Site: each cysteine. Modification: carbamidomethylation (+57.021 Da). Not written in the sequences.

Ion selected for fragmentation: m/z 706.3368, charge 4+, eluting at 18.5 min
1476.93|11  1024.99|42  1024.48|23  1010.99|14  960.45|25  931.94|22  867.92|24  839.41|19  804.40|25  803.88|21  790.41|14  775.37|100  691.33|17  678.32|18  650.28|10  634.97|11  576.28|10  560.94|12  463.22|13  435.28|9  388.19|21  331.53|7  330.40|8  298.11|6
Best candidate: GRPQGPSQDSSRQPQAGQGQPSQSGSGR
Estimated confidence: 0.90
Also possible: none close
Modifications: none | Elemental formula: C110H180N44O44 | Calculated mass: 2821.3200 Da | Error: -0.7 ppm | From protein: Filaggrin-2 (Flg2, Q2VIS4) | Organism: Mus musculus | Observed mass: 2821.318 Da | Residues whose order the peaks leave open: G1-Q13, P14-Q15, G19-Q20, S22-Q23, S24-R28
Assigned peaks: y8++ (388.19) | y5+ (463.22) | b6-NH3+ (576.28) | y7+ (678.32) | b13++ (691.33) | y8+ (775.37) | b8-H2O+ (790.41) | b15++ (803.88) | b16++ (839.41) | b17++ (867.92) | b18++ (931.94) | y10+ (960.45) | b20++ (1024.48) | b20++ 13C (1024.99)

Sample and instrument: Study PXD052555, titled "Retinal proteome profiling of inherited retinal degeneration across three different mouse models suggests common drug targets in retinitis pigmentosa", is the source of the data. Origin (species): Mus musculus. Sample conditions: material: retina; genotype: Pde6b rd10 homozygous; health: retinitis pigmentosa model; time: postnatal day 38; setting: dark rearing to postnatal day 28, then cyclic light rearing for 9 days; sex: male. Digestion: trypsin. Instrument: Q Exactive, HCD.